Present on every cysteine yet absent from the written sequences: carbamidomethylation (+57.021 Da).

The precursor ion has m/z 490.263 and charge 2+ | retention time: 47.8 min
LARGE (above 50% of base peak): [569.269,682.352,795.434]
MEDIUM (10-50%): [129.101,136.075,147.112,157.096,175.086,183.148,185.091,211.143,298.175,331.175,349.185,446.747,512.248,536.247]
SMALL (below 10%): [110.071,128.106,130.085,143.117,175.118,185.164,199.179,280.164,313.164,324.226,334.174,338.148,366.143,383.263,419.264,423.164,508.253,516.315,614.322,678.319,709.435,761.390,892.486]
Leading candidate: SPILGYW(ox)K
Probability: 0.90
Elemental formula: C48H70N10O12
Monoisotopic mass: 978.5175 Da
Matched intensity: 82%
Protein: Glutathione S-transferase class-mu 26 kDa isozyme (P08515)
Fragment ions:
147.112: y1 +K
349.185: y2 +W(ox)
512.248: y3 +Y
569.269: y4 +G
682.352: y5 +L
795.434: y6 +I
892.486: y7 +P
446.747: y7 2+
185.091: b2 +SP
298.175: b3 +I
129.101: y1-H2O
130.085: y1-NH3
331.175: y2-H2O
280.164: b3-H2O
157.096: a2
183.148: PI-CO internal
211.143: PI internal
324.226: PIL internal
334.174: LGY internal
338.148: YW(ox)-CO internal
366.143: YW(ox) internal
423.164: GYW(ox) internal
536.247: LGYW(ox) internal
136.075: Imm-Y

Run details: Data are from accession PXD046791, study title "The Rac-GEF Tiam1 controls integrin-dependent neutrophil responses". Sample: Mus musculus. Conditions of this sample: material: neutrophils; treatment: fMLP; bait GST-Rac1-G15A; extract: GST-Rac1-G15A pull-down, high-pH reversed-phase fractions. Digestion enzyme: trypsin. Instrument: Orbitrap Fusion Lumos, HCD.